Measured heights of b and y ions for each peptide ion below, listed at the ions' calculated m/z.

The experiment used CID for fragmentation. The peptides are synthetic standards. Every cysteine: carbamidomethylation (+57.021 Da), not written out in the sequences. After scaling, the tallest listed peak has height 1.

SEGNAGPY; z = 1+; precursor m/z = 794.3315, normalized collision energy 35
279.134 0.57 <y2>; 336.155 0.25 <y3>; 388.146 0.11 <b4>; 407.193 0.24 <y4>; 459.183 0.62 <b5>; 516.205 1.00 <b6>;
521.235 0.10 <y5>; 578.257 0.85 <y6>; 613.258 0.28 <b7>; 707.299 0.06 <y7>

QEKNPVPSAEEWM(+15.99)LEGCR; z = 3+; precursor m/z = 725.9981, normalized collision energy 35
258.108 0.04 <b2>; 261.110 0.04 <y4^2>; 299.153 0.03 <b5^2>; 317.652 0.02 <y5^2>; 335.150 0.12 <y2>; 348.687 0.09 <b6^2>;
386.203 0.02 <b3>; 391.170 0.03 <y6^2>; 392.171 0.33 <y3>; 397.214 0.03 <b7^2>; 440.730 0.05 <b8^2>; 476.248 0.01 <b9^2>;
484.210 0.11 <y7^2>; 500.246 0.03 <b4>; 521.214 0.31 <y4>; 540.770 0.03 <b10^2>; 597.299 0.06 <b5>; 605.291 0.13 <b11^2>;
613.252 0.11 <y9^2>; 634.298 0.35 <y5>; 648.771 0.07 <y10^2>; 692.287 0.07 <y11^2>; 696.367 0.40 <b6>; 698.331 0.35 <b12^2>;
740.813 1.00 <y12^2>; 771.848 0.20 <b13^2>; 781.333 0.20 <y6>; 790.348 0.06 <y13^2>; 793.420 0.01 <b7>; 828.390 0.11 <b14^2>;
838.874 0.09 <y14^2>; 880.452 0.07 <b8>; 892.912 0.40 <b15^2>; 895.895 0.05 <y15^2>; 921.422 0.03 <b16^2>; 951.489 0.04 <b9>;
959.943 0.07 <y16^2>; 967.412 0.24 <y7>; 1001.438 0.09 <b17^2>; 1080.532 0.02 <b10>; 1096.455 0.08 <y8>; 1209.575 0.03 <b11>;
1225.498 0.05 <y9>; 1296.535 0.02 <y10>; 1383.567 0.02 <y11>; 1480.620 0.15 <y12>

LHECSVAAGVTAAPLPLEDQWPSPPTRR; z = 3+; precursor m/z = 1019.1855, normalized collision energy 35
380.193 0.04 <b3>; 405.733 0.01 <y7^2>; 540.224 0.02 <b4>; 562.802 0.12 <y9^2>; 620.315 0.04 <y10^2>; 626.373 0.01 <y5>;
627.255 0.01 <b5>; 684.836 0.02 <y11^2>; 726.324 0.12 <b6>; 739.377 0.01 <b15^2>; 789.905 0.15 <y13^2>; 797.361 0.13 <b7>;
810.458 0.02 <y7>; 844.445 0.01 <b17^2>; 846.447 0.01 <y14^2>; 868.398 0.24 <b8>; 894.973 0.26 <y15^2>; 925.420 0.07 <b9>;
930.492 0.18 <y16^2>; 966.010 0.19 <y17^2>; 996.537 0.04 <y8>; 1066.068 0.09 <y19^2>; 1094.579 0.87 <y20^2>; 1124.596 0.13 <y9>;
1125.536 0.10 <b11>; 1130.098 0.53 <y21^2>; 1165.616 0.71 <y22^2>; 1196.573 0.05 <b12>; 1215.592 0.20 <b23^2>; 1239.623 0.03 <y10>;
1258.666 0.25 <y24^2>; 1267.610 0.08 <b13>; 1338.682 0.46 <y25^2>; 1363.168 0.01 <b26^2>; 1364.663 0.02 <b14>; 1403.203 1.00 <y26^2>;
1477.747 0.02 <b15>; 1931.953 0.03 <b19>

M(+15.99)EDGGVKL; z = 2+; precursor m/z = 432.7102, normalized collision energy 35
132.102 0.16 <y1>; 260.197 0.76 <y2>; 277.085 0.30 <b2>; 294.671 0.01 <y6^2>; 359.265 0.14 <y3>; 367.163 0.16 <b7^2>;
392.112 0.38 <b3>; 416.287 0.14 <y4>; 449.134 0.04 <b4>; 473.308 0.43 <y5>; 506.155 0.05 <b5>; 588.335 1.00 <y6>;
605.224 0.86 <b6>; 717.378 0.14 <y7>; 733.319 0.43 <b7>

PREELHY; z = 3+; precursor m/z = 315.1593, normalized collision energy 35
127.584 0.03 <b2^2>; 182.081 0.50 <y1>; 192.106 0.04 <b3^2>; 254.161 0.12 <b2>; 256.627 0.10 <b4^2>; 319.140 0.06 <y2>;
345.658 0.02 <y5^2>; 381.698 1.00 <b6^2>; 383.204 0.08 <b3>; 423.709 0.30 <y6^2>; 432.224 0.12 <y3>; 512.246 0.05 <b4>;
561.267 0.02 <y4>; 625.330 0.20 <b5>

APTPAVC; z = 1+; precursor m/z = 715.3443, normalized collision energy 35
270.145 0.02 <b3>; 278.117 0.15 <y2>; 349.154 0.02 <y3>; 367.198 0.02 <b4>; 438.235 0.09 <b5>; 446.207 1.00 <y4>;
537.303 0.64 <b6>; 547.254 0.12 <y5>; 644.307 0.03 <y6>

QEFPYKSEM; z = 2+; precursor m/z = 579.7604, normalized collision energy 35
258.108 0.10 <b2>; 279.101 0.28 <y2>; 366.133 0.07 <y3>; 377.676 0.43 <y6^2>; 397.198 0.04 <b6^2>; 405.177 0.19 <b3>;
440.714 0.16 <b7^2>; 451.210 0.30 <y7^2>; 494.228 0.16 <y4>; 502.230 0.06 <b4>; 505.235 0.71 <b8^2>; 515.731 0.59 <y8^2>;
657.291 0.09 <y5>; 754.344 1.00 <y6>; 793.388 0.03 <b6>; 880.420 0.39 <b7>; 901.412 0.23 <y7>; 1009.463 0.12 <b8>